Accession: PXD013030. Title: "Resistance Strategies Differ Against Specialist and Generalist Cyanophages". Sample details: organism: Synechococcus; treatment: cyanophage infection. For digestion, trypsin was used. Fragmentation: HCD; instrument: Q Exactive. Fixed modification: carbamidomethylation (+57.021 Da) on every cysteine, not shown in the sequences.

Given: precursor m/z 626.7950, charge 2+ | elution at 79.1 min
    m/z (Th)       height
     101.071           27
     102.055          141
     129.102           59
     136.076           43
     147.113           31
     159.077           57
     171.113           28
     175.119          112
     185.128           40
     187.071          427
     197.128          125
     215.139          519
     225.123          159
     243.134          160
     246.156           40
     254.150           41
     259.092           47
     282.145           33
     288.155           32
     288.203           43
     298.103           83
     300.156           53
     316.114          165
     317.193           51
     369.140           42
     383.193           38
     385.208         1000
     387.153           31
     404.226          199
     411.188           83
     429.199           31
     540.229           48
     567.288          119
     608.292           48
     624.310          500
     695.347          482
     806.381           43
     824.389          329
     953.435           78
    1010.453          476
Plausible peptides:
* ELGEEAGYSAAR (very strong)
Mods: none
Chemical formula: C52H81N15O21
Theoretical neutral mass: 1251.5731 Da
Error: +1.8 ppm
Bonds covered: 10 of 11
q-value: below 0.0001
Order not shown by the fragments: E1-L2
Annotation: 175.12 [y1] | 246.16 [y2] | 317.19 [y3] | 404.23 [y4] | 567.29 [y5] | 624.31 [y6] | 695.35 [y7] | 824.39 [y8] | 953.44 [y9] | 1010.45 [y10] | 243.13 [b2] | 300.16 [b3] | 429.20 [b4] | 806.38 [y8-H2O] | 225.12 [b2-H2O] | 282.15 [b3-H2O] | 411.19 [b4-H2O] | 540.23 [b5-H2O] | 102.06 [a1] | 215.14 [a2] | 159.08 [internal SA] | 171.11 [internal LG] | 187.07 [internal GE] | 259.09 [internal EE] | 298.10 [internal GEE-H2O] | 316.11 [internal GEE] | 387.15 [internal GEEA] | 136.08 [imm Y]